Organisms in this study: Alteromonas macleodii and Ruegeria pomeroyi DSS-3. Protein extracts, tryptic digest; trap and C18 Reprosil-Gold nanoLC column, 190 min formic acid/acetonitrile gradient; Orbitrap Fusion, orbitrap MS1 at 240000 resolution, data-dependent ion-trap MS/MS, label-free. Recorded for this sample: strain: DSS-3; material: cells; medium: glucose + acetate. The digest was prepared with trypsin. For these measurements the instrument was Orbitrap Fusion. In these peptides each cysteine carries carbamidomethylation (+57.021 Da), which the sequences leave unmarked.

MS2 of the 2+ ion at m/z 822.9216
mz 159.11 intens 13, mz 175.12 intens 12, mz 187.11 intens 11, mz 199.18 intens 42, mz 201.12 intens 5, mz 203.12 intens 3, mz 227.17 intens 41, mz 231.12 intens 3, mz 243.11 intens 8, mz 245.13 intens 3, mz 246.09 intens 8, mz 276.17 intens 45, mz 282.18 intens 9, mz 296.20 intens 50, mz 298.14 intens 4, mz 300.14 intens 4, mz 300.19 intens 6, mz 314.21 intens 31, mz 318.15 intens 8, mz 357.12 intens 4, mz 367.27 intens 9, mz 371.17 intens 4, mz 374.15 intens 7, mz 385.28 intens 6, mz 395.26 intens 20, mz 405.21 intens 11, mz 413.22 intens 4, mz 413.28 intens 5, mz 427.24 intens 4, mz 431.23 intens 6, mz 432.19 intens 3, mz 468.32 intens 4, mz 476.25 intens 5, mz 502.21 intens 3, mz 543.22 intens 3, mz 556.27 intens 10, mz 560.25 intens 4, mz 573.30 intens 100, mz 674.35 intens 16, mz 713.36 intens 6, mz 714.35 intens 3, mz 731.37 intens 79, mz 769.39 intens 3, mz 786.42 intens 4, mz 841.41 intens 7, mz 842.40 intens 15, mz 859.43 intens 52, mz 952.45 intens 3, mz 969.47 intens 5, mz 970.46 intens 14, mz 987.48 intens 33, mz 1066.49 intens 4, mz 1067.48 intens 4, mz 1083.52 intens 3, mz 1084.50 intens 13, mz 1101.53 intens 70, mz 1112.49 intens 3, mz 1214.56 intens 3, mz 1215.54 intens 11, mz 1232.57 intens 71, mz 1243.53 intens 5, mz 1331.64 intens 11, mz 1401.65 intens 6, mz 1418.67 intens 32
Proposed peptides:
* LLSVMNQQGTPAETR (99%)
PTMs: none
Formula: C68H117N21O24S
Calculated mass: 1643.8301 Da
Mass error: -0.9 ppm
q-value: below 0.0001
Identified fragments:
mz 159.11 intens 13 "int. SV-CO", mz 175.12 intens 12 "y1", mz 187.11 intens 11 "int. SV", mz 199.18 intens 42 "a2", mz 201.12 intens 5 "int. LS", mz 203.12 intens 3 "int. VM-CO", mz 227.17 intens 41 "b2", mz 231.12 intens 3 "int. VM", mz 243.11 intens 8 "int. NQ", mz 245.13 intens 3 "unknown", mz 246.09 intens 8 "int. MN", mz 276.17 intens 45 "y2", mz 282.18 intens 9 "int. LSV-H2O", mz 296.20 intens 50 "b3-H2O", mz 298.14 intens 4 "int. PAE", mz 300.14 intens 4 "int. SVM-H2O", mz 300.19 intens 6 "int. LSV", mz 314.21 intens 31 "b3", mz 318.15 intens 8 "int. SVM", mz 357.12 intens 4 "unknown", mz 367.27 intens 9 "unknown", mz 371.17 intens 4 "int. NQQ", mz 374.15 intens 7 "int. MNQ", mz 385.28 intens 6 "a4", mz 395.26 intens 20 "b4-H2O", mz 405.21 intens 11 "y3", mz 413.22 intens 4 "unknown", mz 413.28 intens 5 "b4", mz 427.24 intens 4 "unknown", mz 431.23 intens 6 "int. LSVM", mz 432.19 intens 3 "int. SVMN", mz 468.32 intens 4 "unknown", mz 476.25 intens 5 "y4", mz 502.21 intens 3 "int. MNQQ", mz 543.22 intens 3 "unknown", mz 556.27 intens 10 "y5-NH3", mz 560.25 intens 4 "unknown", mz 573.30 intens 100 "y5", mz 674.35 intens 16 "y6", mz 713.36 intens 6 "y7-H2O", mz 714.35 intens 3 "unknown", mz 731.37 intens 79 "y7", mz 769.39 intens 3 "b7-NH3", mz 786.42 intens 4 "b7", mz 841.41 intens 7 "y8-H2O", mz 842.40 intens 15 "y8-NH3", mz 859.43 intens 52 "y8", mz 952.45 intens 3 "unknown", mz 969.47 intens 5 "y9-H2O", mz 970.46 intens 14 "y9-NH3", mz 987.48 intens 33 "y9", mz 1066.49 intens 4 "unknown", mz 1067.48 intens 4 "unknown", mz 1083.52 intens 3 "y10-H2O", mz 1084.50 intens 13 "y10-NH3", mz 1101.53 intens 70 "y10", mz 1112.49 intens 3 "unknown", mz 1214.56 intens 3 "y11-H2O", mz 1215.54 intens 11 "y11-NH3", mz 1232.57 intens 71 "y11", mz 1243.53 intens 5 "unknown", mz 1331.64 intens 11 "y12", mz 1401.65 intens 6 "y13-NH3", mz 1418.67 intens 32 "y13"